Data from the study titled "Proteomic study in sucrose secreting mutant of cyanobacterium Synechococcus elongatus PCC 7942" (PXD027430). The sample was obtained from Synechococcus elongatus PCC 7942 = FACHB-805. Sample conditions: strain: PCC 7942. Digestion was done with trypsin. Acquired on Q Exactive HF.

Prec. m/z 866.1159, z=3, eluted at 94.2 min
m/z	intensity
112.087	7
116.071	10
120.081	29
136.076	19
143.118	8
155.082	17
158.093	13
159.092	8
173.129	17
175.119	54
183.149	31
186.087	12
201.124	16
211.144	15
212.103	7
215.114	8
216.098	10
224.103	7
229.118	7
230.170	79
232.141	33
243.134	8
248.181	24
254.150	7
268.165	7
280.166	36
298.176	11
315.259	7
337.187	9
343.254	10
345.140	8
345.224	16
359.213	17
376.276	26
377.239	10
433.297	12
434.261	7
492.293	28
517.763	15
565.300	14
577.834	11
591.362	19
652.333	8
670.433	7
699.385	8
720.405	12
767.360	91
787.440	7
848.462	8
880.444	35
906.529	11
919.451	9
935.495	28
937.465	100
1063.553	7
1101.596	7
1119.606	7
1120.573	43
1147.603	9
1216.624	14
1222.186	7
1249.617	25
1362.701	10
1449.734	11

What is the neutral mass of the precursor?
The neutral mass is 2595.326 Da, from (m/z − 1.00728) × 3.

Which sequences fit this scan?
[TMT6plex]-FGMSDLGPLSLEGQSQEVFLGR - 99%

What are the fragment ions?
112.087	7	imm. R-NH3
116.071	10	unknown
120.081	29	imm. F
136.076	19	unknown
143.118	8	unknown
155.082	17	int GP
158.093	13	y1-NH3
159.092	8	unknown
173.129	17	int LS-CO
175.119	54	y1
183.149	31	int PL-CO
186.087	12	int GQ
201.124	16	int LS
211.144	15	int PL
212.103	7	unknown
215.114	8	y2-NH3
216.098	10	int QS
224.103	7	unknown
229.118	7	int DL
230.170	79	intact tag
232.141	33	y2
243.134	8	int LE
248.181	24	unknown
254.150	7	unknown
268.165	7	int LGP
280.166	36	int PLS-H2O
298.176	11	int PLS
315.259	7	unknown
337.187	9	unknown
343.254	10	unknown
345.140	8	int SQE
345.224	16	y3
359.213	17	unknown
376.276	26	unknown
377.239	10	b1
433.297	12	unknown
434.261	7	b2
492.293	28	y4
517.763	15	unknown
565.300	14	b3
577.834	11	unknown
591.362	19	y5
652.333	8	b4
670.433	7	unknown
699.385	8	unknown
720.405	12	y6
767.360	91	b5
787.440	7	unknown
848.462	8	y7
880.444	35	b6
906.529	11	unknown
919.451	9	b7-H2O
935.495	28	y8
937.465	100	b7
1063.553	7	y9
1101.596	7	unknown
1119.606	7	a9
1120.573	43	y10
1147.603	9	b9
1216.624	14	b10-H2O
1222.186	7	unknown
1249.617	25	y11
1362.701	10	y12
1449.734	11	y13